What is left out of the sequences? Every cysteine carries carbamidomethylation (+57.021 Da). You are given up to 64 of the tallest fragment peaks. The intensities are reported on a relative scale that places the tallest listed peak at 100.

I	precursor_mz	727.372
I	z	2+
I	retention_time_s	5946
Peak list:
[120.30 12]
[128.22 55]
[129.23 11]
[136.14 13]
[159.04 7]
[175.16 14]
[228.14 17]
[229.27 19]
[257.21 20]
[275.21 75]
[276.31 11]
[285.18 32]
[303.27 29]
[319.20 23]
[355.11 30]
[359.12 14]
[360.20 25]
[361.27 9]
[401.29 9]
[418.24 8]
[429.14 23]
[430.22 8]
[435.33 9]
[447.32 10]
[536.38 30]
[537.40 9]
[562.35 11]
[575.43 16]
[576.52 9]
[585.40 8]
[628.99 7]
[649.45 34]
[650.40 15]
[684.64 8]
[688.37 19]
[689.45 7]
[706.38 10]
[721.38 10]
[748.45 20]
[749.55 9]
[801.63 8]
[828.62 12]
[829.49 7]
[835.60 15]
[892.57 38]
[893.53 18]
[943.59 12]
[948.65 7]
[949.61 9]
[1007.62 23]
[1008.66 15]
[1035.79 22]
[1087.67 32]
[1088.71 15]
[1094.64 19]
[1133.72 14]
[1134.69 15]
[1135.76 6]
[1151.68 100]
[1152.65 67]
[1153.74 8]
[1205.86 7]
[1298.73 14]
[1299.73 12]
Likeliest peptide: [+42.0106]-IFGSDGSVITM[+15.9949]LR (0.75)
Peak identities: 120.30 Imm-F; 128.22 a1+; 175.16 y1+; 275.21 a2+; 285.18 b2-H2O+; 303.27 b2+; 360.20 b3+; 435.33 y3+; 447.32 b4+; 536.38 y4+; 537.40 y4+ 13C; 562.35 b5+; 649.45 y5+; 650.40 y5+ 13C; 688.37 b7-H2O+; 689.45 b7-H2O+ 13C; 706.38 b7+; 748.45 y6+; 749.55 y6+ 13C; 835.60 y7+; 892.57 y8+; 893.53 y8+ 13C; 1007.62 y9+; 1008.66 y9+ 13C; 1094.64 y10+; 1151.68 y11+; 1152.65 y11+ 13C; 1298.73 y12+; 1299.73 y12+ 13C

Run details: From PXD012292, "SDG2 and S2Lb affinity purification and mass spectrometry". Biological source: Arabidopsis thaliana. The sample: material: seedlings; time: 10 days old. The proteins had been digested by trypsin. MS instrument: Orbitrap Fusion. Fragments were measured at unit resolution, so match them within 0.5 m/z.